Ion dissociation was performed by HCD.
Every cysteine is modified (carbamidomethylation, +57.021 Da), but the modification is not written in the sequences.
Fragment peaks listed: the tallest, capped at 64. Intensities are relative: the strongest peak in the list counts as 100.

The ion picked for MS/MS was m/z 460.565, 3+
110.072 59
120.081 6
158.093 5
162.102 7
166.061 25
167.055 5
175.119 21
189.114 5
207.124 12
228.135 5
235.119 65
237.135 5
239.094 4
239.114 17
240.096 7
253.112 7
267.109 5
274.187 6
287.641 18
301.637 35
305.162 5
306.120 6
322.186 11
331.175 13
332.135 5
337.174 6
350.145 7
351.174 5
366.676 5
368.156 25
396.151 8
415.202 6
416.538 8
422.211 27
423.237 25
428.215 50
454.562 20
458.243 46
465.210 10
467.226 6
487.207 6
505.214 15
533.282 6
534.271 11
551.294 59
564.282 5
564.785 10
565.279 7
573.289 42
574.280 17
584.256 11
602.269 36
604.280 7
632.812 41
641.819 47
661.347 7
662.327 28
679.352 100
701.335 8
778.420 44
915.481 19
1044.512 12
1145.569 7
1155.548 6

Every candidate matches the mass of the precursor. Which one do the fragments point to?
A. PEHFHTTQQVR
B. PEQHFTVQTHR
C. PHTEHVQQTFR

Candidate C: PHTEHVQQTFR. In terms of matched b and y ions, the counts are 3 for A, 2 for B and 18 for C.

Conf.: 99%
Assignments:
110.072 immonium H
120.081 immonium F
158.093 y1-NH3+
175.119 y1+
207.124 a2+
228.135 VQ internal
235.119 b2+
237.135 HV internal
239.114 HT internal
267.109 EH internal
301.637 b5++
305.162 y2-NH3+
322.186 y2+
331.175 y5-H2O++
350.145 HTE-H2O internal
351.174 b6++
368.156 HTE internal
415.202 b7++
423.237 y3+
428.215 y10+++
454.562 precursor-H2O+++
458.243 y7++
465.210 b4+
467.226 TEHV internal
505.214 HTEH internal
533.282 y4-H2O+
534.271 y4-NH3+
551.294 y4+
564.282 y9-H2O++
573.289 y9++
584.256 b5-H2O+
602.269 b5+
632.812 y10-H2O++
641.819 y10++
661.347 y5-H2O+
662.327 y5-NH3+
679.352 y5+
701.335 b6+
778.420 y6+
915.481 y7+
1145.569 y9+